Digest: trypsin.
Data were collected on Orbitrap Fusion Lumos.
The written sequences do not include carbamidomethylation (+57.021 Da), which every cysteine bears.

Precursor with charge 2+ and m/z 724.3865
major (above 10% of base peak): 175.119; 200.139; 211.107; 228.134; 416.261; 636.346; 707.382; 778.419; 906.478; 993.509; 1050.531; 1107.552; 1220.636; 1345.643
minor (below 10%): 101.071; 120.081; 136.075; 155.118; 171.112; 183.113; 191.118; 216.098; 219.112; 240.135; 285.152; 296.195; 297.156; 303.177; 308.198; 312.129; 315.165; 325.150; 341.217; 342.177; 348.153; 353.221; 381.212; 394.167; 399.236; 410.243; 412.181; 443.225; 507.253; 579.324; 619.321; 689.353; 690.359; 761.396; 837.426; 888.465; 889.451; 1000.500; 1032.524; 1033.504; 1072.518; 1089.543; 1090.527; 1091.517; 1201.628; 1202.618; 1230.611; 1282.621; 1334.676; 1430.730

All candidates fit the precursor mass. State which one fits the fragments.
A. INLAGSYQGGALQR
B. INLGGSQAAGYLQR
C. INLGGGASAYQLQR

Answer: B, INLGGSQAAGYLQR. b and y ions matched to peaks: 9 for A, 15 for B and 13 for C.

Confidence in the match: firm, 99%
Annotation:
- 101.071: imm. Q
- 136.075: imm. Y
- 171.112: int(LG)
- 175.119: y1
- 200.139: a2
- 211.107: b2-17
- 216.098: int(SQ)
- 228.134: b2
- 303.177: y2
- 315.165: int(LGGS)
- 341.217: b3
- 342.177: int(NLGG)
- 381.212: b4-17
- 399.236: y3-17
- 416.261: y3
- 579.324: y4
- 619.321: y5-17
- 636.346: y5
- 690.359: y6-17
- 707.382: y6
- 761.396: y7-17
- 778.419: y7
- 889.451: y8-17
- 906.478: y8
- 993.509: y9
- 1033.504: y10-17
- 1050.531: y10
- 1089.543: y11-18
- 1090.527: y11-17
- 1107.552: y11
- 1202.618: y12-18
- 1220.636: y12
- 1334.676: y13